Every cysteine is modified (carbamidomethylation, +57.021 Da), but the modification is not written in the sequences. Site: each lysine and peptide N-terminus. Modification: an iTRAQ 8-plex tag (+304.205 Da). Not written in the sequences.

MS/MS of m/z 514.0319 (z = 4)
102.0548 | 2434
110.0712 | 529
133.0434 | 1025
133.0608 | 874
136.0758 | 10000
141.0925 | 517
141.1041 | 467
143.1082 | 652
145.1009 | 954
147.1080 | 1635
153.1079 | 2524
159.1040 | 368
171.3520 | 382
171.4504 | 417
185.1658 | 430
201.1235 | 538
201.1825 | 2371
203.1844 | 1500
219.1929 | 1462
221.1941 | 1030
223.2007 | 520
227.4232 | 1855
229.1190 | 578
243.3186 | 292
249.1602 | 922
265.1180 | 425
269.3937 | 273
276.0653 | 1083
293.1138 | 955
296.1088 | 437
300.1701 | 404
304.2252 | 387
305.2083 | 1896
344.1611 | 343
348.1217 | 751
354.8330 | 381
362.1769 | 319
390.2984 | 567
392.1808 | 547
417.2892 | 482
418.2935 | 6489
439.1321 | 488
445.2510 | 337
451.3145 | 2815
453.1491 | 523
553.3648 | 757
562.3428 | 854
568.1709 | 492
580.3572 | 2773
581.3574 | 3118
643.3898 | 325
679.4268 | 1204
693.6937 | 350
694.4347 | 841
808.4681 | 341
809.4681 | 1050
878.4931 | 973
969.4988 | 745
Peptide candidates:
1. IYIDCYEIVEK, 0.99
Modified residues: only the fixed ones
Elemental formula: C80[13C]14H149N19[15N]2O27S
Calculated mass: 2052.1063 Da
Residues whose order the peaks leave open: Y6-I8
Explained peaks: 451.31 y1 | 580.36 y2 | 679.43 y3 | 418.29 b1 | 581.36 b2 | 694.43 b3 | 809.47 b4 | 969.50 b5 | 562.34 y2-H2O | 390.30 a1 | 553.36 a2 | 201.12 ID-CO internal | 229.12 ID internal | 265.12 YE-CO internal | 276.07 DC internal | 293.11 YE internal | 392.18 YID internal | 568.17 DCYE internal | 102.05 imm(E) | 133.04 imm(C(cam)) | 136.08 imm(Y) | 305.21 cleaved tag

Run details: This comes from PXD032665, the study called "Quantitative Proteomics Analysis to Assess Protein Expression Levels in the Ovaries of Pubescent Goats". Sample from Capra hircus. Recorded for this sample: strain: Anhui white goat; material: ovary; itraq mix: prepubertal and pubertal ovaries. The proteins were cleaved with trypsin. Instrument: Q Exactive HF.